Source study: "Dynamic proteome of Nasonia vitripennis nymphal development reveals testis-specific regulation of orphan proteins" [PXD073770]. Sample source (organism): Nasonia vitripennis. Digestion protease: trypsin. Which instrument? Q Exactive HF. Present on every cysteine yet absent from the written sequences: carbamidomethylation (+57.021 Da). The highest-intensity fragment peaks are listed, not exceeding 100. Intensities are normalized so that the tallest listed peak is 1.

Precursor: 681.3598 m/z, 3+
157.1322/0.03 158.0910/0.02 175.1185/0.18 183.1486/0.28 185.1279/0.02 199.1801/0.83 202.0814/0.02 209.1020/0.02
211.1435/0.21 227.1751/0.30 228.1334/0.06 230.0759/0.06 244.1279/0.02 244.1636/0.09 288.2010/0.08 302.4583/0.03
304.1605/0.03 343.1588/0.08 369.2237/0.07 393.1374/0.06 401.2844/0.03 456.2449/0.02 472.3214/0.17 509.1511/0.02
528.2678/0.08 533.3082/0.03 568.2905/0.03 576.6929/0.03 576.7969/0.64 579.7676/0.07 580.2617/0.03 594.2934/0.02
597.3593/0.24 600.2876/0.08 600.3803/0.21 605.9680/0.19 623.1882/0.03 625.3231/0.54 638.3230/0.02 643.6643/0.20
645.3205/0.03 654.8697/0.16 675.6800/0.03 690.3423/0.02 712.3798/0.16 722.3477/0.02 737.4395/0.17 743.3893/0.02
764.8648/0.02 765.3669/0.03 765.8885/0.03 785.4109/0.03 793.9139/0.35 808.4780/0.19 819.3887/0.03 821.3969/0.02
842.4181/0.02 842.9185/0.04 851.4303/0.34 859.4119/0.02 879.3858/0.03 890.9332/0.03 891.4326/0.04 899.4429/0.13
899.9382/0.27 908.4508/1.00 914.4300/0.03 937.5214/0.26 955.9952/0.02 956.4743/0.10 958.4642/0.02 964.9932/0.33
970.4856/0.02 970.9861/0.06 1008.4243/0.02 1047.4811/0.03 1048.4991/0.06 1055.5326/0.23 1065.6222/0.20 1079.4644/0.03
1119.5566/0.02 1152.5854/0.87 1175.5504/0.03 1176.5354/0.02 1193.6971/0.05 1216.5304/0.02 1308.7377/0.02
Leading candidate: ILNDYDDKKEAHQALLR
Estimated confidence: 99%
Error: -0.8 ppm
Matched intensity: 63%
Measured neutral mass: 2041.058 Da
Fragment assignments: y15++ 908.45 | a2+ 199.18 | y13++ 793.91 | y14++ 851.43 | y16++ 964.99 | b2+ 227.18 | y15-NH3++ 899.94 | y8+ 937.52 | y10++ 597.36 | y5+ 600.38 | y9+ 1065.62 | y16+++ 643.66 | y15+++ 605.97 | y7+ 808.48 | y1+ 175.12 | y6+ 737.44 | y4+ 472.32 | y11++ 654.87 | y12++ 712.38 | y15-H2O++ 899.44 | y16-NH3++ 956.47 | y2+ 288.20 | internal LND 343.16 | y6++ 369.22 | internal NDY 393.14 | internal LN 228.13 | internal ND 230.08 | y10+ 1193.70 | y14-NH3++ 842.92 | internal AL-CO 157.13 | prec-NH3+++ 675.68 | y3+ 401.28 | y9++ 533.31 | y13-NH3++ 785.41 | b4+ 456.24 | y11+ 1308.74 | y16-H2O++ 956.00 | internal DYDD 509.15 | internal DK 244.13 | y14-H2O++ 842.42 | b14++ 821.40 | internal AL 185.13 | internal ND-CO 202.08 | y1-NH3+ 158.09 | internal AH 209.10